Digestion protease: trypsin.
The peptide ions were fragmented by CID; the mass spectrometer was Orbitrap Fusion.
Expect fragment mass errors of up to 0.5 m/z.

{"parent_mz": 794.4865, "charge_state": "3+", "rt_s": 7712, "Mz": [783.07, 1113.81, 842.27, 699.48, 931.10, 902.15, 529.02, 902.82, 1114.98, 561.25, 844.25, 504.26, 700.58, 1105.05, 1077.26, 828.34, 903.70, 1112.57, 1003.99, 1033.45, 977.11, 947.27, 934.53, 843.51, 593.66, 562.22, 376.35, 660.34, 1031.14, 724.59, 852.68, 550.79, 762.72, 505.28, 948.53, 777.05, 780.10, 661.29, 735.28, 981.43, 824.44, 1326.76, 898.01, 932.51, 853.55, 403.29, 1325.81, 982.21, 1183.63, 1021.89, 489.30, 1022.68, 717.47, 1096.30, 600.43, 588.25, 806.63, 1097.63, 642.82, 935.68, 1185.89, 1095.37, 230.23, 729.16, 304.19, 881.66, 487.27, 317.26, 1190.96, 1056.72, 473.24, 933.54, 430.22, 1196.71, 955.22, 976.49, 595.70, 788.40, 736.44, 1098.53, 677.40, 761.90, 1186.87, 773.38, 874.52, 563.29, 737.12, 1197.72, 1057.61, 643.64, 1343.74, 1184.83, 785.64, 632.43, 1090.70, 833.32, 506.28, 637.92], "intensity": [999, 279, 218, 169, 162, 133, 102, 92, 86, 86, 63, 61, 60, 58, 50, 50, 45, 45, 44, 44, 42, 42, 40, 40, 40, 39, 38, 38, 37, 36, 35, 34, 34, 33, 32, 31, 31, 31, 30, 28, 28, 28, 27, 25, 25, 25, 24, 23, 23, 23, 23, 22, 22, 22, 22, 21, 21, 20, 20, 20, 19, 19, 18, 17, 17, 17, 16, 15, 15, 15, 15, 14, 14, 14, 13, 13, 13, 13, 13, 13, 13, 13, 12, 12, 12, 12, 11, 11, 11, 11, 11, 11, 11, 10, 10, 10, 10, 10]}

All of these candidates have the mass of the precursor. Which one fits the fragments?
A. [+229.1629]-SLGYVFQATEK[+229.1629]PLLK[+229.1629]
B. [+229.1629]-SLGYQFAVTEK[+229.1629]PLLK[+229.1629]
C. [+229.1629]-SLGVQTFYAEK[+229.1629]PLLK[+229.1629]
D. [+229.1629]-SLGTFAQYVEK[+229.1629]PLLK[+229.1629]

Final answer: D, [+229.1629]-SLGTFAQYVEK[+229.1629]PLLK[+229.1629].

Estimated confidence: 0.99
Peak labels: {"376.35": "y1", "489.30": "y2", "699.48": "y4", "529.02": "y5(2+)", "724.59": "y8(2+)", "588.25": "b4", "735.28": "b5", "806.63": "b6", "934.53": "b7", "1325.81": "b10", "842.27": "b11(2+)", "947.27": "b13(2+)", "717.47": "b5-H2O", "700.58": "y4 13C", "736.44": "b5 13C", "935.68": "b7 13C"}